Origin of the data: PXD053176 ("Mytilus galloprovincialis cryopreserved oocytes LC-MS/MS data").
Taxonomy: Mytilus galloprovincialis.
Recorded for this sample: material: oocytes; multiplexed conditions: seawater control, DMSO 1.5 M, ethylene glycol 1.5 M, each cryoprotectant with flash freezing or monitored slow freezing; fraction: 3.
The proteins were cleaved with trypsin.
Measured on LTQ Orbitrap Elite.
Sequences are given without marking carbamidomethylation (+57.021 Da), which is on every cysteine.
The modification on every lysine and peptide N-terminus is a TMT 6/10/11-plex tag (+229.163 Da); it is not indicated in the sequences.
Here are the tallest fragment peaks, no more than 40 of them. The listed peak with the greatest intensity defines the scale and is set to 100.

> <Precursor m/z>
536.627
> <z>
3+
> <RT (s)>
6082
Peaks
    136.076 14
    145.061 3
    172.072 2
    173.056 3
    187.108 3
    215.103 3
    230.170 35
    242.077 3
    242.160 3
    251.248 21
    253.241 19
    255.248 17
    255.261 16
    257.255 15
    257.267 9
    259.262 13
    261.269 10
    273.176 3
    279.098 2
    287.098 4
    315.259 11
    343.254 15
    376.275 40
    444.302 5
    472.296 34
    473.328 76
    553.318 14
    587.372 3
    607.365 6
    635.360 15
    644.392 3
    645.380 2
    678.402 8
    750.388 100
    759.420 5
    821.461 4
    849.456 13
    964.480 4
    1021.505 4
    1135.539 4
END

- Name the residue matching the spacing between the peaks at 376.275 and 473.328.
  Subtraction gives 97.053, which matches the residue mass of proline (P) (97.053).

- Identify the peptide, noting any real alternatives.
    IEYDVN(+0.98)GNPK	99%

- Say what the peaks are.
  b4 (750.388), y2 (473.328), y1 (376.275), tag ion (230.170), b2 (472.296), b1 (343.254), b3 (635.360), imm Y (136.076), b5 (849.456), a1 (315.259), a3 (607.365), y5 (759.420), a2 (444.302), b7 (1021.505), b6 (964.480), internal N(+0.98)GN (287.098), a5 (821.461), b8 (1135.539), internal N(+0.98)G-28 (145.061), y3 (587.372), internal N(+0.98)G (173.056), y4 (644.392), internal DV (215.103), internal DV-28 (187.108), internal YD (279.098), internal GN (172.072)

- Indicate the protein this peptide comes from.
  VWFD domain-containing protein (MGAL_10B092382A, A0A8B6HNF8), residues 1461 to 1470.

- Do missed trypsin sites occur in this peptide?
  Zero.